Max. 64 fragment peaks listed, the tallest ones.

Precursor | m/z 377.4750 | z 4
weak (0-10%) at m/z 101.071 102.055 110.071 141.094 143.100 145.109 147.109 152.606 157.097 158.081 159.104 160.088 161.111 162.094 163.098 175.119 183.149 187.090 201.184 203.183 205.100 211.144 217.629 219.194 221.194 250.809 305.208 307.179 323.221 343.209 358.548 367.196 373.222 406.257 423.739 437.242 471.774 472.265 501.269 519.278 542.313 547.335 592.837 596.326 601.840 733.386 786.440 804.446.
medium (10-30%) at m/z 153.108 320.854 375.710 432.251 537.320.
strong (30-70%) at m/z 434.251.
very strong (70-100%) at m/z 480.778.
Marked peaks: y1 = 175.119; y3 = 343.209; y5²⁺ = 307.179; y6²⁺ = 375.710; y6³⁺ = 250.809; y7²⁺ = 432.251; y8²⁺ = 480.778; y8³⁺ = 320.854; y9²⁺ = 537.320; y9³⁺ = 358.548; b1 = 434.251; b2 = 547.335; y5-NH3 = 596.326; y6-NH3 = 733.386; y6-NH3²⁺ = 367.196; y7-NH3²⁺ = 423.739; y8-NH3²⁺ = 472.265; a1 = 406.257; precursor-NH3⁴⁺ = 373.222; internal IP-CO = 183.149; internal IP = 211.144; imm(E) = 102.055; imm(H) = 110.071
Hits: {"[iTRAQ8plex]-EIPLHNRPAR": 0.65, "[iTRAQ8plex]-ELPLHNRPAR": 0.30}
Leucine and isoleucine cannot be told apart here.
Observed mass: 1505.871 Da

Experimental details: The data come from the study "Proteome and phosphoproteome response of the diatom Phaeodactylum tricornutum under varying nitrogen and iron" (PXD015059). Sampled organism(s): Phaeodactylum tricornutum. Sample conditions: material: cells. Proteins were cut into peptides with trypsin. The instrument in this experiment was LTQ Orbitrap Velos.